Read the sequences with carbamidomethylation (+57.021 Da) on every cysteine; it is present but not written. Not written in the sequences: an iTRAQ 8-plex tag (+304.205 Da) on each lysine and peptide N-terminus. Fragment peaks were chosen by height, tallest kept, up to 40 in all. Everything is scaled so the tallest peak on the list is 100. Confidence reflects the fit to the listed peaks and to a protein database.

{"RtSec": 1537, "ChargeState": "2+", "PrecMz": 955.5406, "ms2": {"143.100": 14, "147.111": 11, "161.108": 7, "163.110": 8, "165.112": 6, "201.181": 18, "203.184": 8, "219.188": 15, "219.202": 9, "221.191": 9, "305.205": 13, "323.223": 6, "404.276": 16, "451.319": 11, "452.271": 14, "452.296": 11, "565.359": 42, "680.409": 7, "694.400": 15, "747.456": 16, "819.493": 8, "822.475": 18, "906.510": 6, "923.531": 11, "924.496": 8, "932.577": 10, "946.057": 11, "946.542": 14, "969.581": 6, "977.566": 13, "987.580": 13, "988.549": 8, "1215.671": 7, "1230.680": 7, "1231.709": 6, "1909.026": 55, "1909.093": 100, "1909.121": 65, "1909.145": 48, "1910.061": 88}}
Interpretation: FLEQTPPLN[+0.9840]GGK (90%)
Mods: deamidation on N9
Molecular formula: C73[13C]14H140N20[15N]2O25
Monoisotopic mass: 1909.0770 Da
Precursor mass error: -5.4 ppm
Share of listed intensity explained: 17%
Cleavages seen: 6 of 11
Precursor neutral mass: 1909.067 Da
Residues whose order the peaks leave open: F1-L2, P6-L8, N9-G11
Peak assignments: 451.319: y1 +K; 987.580: y7; 565.359: b2 +FL; 694.400: b3 +E; 822.475: b4 +Q; 923.531: b5 +T; 1230.680: b8 +PPL; 946.542: p-H2O^2

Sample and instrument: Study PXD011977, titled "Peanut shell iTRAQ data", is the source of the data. Derived from Arachis hypogaea. Protease: trypsin. Recorded on TripleTOF 5600.